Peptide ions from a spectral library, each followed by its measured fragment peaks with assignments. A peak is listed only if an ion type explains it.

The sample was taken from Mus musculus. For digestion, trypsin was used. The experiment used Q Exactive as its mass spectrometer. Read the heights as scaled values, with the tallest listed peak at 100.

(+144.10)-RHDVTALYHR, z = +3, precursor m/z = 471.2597
110.0710 26 imm(H)
112.0870 2 imm(R-NH3)
136.0760 9 imm(Y)
145.1080 6 whole tag
158.0920 8 y1-NH3
173.0920 2 internal-TA
175.1190 36 y1
211.1250 3 b2-NH3²⁺
219.6380 3 b2²⁺
253.0930 5 internal-HD
268.6380 9 b3-NH3²⁺
273.1340 3 internal-YH-CO
277.1520 100 b3²⁺
294.1680 2 y2-H2O
295.1510 11 y2-NH3
301.1290 8 internal-YH
301.2120 3 b1
312.1770 10 y2
326.6860 7 b4²⁺
368.2040 14 b5-H2O²⁺
377.2100 5 b5²⁺
403.7230 3 b6-H2O²⁺
412.7280 5 b6²⁺
438.2700 3 b2
458.2150 5 y3-NH3
475.2410 20 y3
536.2700 7 b3-NH3
553.2970 16 b3
588.3260 15 y4
652.3650 3 b4
659.3630 14 y5
735.4030 4 b5-H2O
753.4140 2 b5
760.4110 10 y6
796.4520 7 a6
824.4510 6 b6
859.4770 4 y7
909.5380 3 a7
937.5340 2 b7
Estimated probability: 99%

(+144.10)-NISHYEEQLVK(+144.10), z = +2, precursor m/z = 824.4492
110.0710 19 imm(H)
136.0760 11 imm(Y)
145.1080 32 whole tag
225.0980 19 internal-SH
231.1570 14 a1
258.1080 8 internal-EQ
259.1520 92 b1
265.1180 5 internal-YE-CO
273.1340 10 internal-HY-CO
291.2150 100 y1
293.1130 11 internal-YE
301.1290 14 internal-HY
344.2420 16 a2
369.1400 8 internal-EEQ-H2O
372.2360 29 b2
387.1510 11 internal-EEQ
388.1610 12 internal-SHY
390.2830 53 y2
422.1550 7 internal-YEE
431.2730 8 a3
441.2580 35 b3-H2O
444.7200 8 b6²⁺
459.2690 34 b3
500.2360 6 b7-H2O²⁺
503.3680 24 y3
509.2420 9 b7²⁺
517.2030 6 internal-SHYE
550.2140 8 internal-YEEQ
559.2150 5 internal-HYEE
568.3330 24 a4
573.2700 7 b8²⁺
578.3170 24 b4-H2O
596.3280 28 b4
613.4170 5 y4-H2O
614.4000 16 y4-NH3
631.4270 11 y4
731.3970 10 a5
759.3940 11 b5
760.4680 15 y5
888.4370 15 b6
889.5160 15 y6
1017.4710 12 b7
1052.5750 18 y7
1145.5350 13 b8
1189.6340 9 y8
1276.6650 6 y9
Estimated probability: 99%

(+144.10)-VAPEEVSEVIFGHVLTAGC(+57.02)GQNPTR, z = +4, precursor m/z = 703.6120
102.0550 12 imm(E)
110.0710 44 imm(H)
120.0810 36 imm(F)
133.0430 17 imm(C(cam))
145.1090 14 whole tag
167.0930 8 internal-GH-CO
175.1190 36 y1
195.0870 12 internal-GH
199.0710 7 internal-SE-H2O
217.0820 19 internal-SE
244.1770 10 b1
294.1560 11 internal-GHV
298.1390 9 internal-APE
315.2150 32 b2
316.1500 13 internal-EVS
342.1560 20 internal-FGH
356.1440 14 internal-PEE
356.1920 12 y3-NH3
373.2190 45 y3
441.2240 12 internal-FGHV
455.2420 10 internal-IFGH
470.2340 9 y4-NH3
487.2620 35 y4
541.3100 37 b4
615.3210 10 y5
642.3570 7 a5
670.3530 100 b5
672.3430 46 y6
769.4220 30 b6
769.9020 14 b13²⁺
819.4360 10 b14²⁺
832.3730 17 y7
838.4420 19 b7-H2O
856.4540 10 b7
889.3940 41 y8
960.4310 24 y9
967.4860 9 b8-H2O
985.4970 28 b8
1061.4800 32 y10
1084.5640 14 b9
1174.5640 43 y11
1273.6300 17 y12
Estimated probability: 99%

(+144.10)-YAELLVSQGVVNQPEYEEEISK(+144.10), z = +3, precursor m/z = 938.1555
101.0710 4 imm(Q)
136.0750 8 imm(Y)
145.1080 15 whole tag
199.1070 8 internal-PE-CO
216.0980 11 internal-SQ
227.1020 22 internal-PE
243.1080 10 internal-NQ
259.0920 7 internal-EE
265.1170 4 internal-EY-CO
273.1200 12 internal-SQG
291.2140 35 y1
293.1130 4 internal-EY
308.1720 6 b1
342.1750 5 internal-VNQ
372.1870 8 internal-VSQG
378.2470 44 y2
379.2090 6 b2
388.1330 5 internal-EEE
390.1640 10 internal-PEY
422.1550 6 internal-EYE
480.2550 9 a3
491.3310 23 y3
508.2520 59 b3
519.2070 8 internal-PEYE
593.3430 12 a4
620.3780 17 y4
621.3360 99 b4
648.2510 4 internal-PEYEE
689.3330 5 y10-H2O²⁺
706.4240 7 a5
731.4040 6 y5-H2O
734.4200 100 b5
749.4170 13 y5
777.2940 8 internal-PEYEEE
833.4900 30 b6
878.4600 14 y6
902.5080 6 b7-H2O
920.5170 7 b7
1041.5229 11 y7
1105.6010 16 b9
1267.6160 23 y9
Estimated probability: 99%

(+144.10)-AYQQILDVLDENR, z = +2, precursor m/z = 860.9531
136.0760 42 imm(Y)
145.1080 76 whole tag
158.0920 23 y1-NH3
175.1190 100 y1
188.1500 39 a1
216.1450 39 b1
272.1350 21 y2-NH3
289.1610 46 y2
379.2100 36 b2
418.2050 64 y3
479.2750 17 a3
507.2690 85 b3
635.3280 61 b4
728.3600 13 y6-NH3
745.3840 71 y6
748.4140 27 b5
973.4940 35 y8
1086.5780 17 y9
1214.6340 15 y10
Estimated probability: 99%